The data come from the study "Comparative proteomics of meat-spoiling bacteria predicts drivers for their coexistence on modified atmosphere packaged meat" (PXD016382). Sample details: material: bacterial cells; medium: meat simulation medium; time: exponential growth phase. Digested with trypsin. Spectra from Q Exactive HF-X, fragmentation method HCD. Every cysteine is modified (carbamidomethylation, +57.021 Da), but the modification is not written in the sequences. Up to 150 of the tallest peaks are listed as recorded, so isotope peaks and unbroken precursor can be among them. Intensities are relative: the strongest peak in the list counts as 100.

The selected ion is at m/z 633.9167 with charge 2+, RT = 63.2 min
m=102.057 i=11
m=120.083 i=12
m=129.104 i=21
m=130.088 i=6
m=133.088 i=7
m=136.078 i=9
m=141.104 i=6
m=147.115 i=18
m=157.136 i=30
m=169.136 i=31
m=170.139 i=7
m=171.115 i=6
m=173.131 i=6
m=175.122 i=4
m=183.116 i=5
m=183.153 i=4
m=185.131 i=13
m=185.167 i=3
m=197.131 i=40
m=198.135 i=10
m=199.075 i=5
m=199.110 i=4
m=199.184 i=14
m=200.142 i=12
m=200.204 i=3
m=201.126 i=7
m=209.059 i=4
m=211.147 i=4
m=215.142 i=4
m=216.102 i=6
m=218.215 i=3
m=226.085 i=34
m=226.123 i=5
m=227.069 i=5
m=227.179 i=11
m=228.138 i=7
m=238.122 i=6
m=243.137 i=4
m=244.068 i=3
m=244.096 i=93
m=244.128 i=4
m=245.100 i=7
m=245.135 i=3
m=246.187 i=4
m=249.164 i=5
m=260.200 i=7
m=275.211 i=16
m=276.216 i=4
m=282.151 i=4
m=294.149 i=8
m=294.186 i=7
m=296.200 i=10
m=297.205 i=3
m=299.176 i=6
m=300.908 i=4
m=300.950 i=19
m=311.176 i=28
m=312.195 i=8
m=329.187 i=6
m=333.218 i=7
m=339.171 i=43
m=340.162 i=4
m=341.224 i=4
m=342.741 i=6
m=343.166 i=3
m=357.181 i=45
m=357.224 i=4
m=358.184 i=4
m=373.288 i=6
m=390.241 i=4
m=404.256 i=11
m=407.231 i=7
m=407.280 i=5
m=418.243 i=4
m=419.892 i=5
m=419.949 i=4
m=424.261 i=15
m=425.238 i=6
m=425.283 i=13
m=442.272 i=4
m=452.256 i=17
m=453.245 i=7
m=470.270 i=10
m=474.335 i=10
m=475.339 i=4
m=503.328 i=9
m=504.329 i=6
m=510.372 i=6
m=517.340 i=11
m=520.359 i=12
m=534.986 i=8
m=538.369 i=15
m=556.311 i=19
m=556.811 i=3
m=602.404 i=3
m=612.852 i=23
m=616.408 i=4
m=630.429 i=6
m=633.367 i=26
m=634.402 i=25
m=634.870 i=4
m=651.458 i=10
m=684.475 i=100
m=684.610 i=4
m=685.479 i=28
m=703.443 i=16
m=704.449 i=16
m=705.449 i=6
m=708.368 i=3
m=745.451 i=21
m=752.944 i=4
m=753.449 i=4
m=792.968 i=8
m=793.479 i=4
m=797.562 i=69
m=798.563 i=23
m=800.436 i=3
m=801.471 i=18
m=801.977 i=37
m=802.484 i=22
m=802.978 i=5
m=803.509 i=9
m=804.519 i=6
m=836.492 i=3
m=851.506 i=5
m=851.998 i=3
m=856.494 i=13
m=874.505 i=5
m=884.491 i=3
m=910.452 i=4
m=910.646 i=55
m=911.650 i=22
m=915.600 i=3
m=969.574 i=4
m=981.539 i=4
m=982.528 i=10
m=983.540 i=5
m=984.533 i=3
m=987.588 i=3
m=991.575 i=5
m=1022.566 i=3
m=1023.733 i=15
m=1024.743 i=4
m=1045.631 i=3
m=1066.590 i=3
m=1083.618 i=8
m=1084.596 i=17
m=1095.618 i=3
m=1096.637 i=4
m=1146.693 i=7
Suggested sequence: ENIILPLTILK (99%)
Theoretical neutral mass: 1265.7959 Da | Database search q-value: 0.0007 | Protein's organism: Brochothrix thermosphacta | Neutral mass: 1265.819 Da | Residues whose order the peaks leave open: E1-N2, P6-L7
Labelled peaks:
102.057  a1
129.104  y1-H2O
130.088  y1-NH3
147.115  y1
216.102  a2
226.085  b2-H2O
227.069  b2-NH3
244.096  b2
245.100  b2 isotope
260.200  y2
294.186  internal-PLT-H2O
312.195  internal-PLT
329.187  a3
339.171  b3-H2O
341.224  internal-NII
342.741  y6 2+
357.181  b3
358.184  b3 isotope
373.288  y3
425.283  internal-LPLT
442.272  a4
452.256  b4-H2O
453.245  b4-NH3
470.270  b4
474.335  y4
475.339  y4 isotope
538.369  internal-PLTIL
684.475  y6
685.479  y6 isotope
797.562  y7
798.563  y7 isotope
910.646  y8
911.650  y8 isotope
1023.733  y9
1024.743  y9 isotope
Likely also present: VPVPTGSLTELVTVLDKK (3+), giving b2 197.131, y2 275.211, b3 296.200, y3 390.241, y4 503.328, y6 703.443, y8 915.600, b10 981.539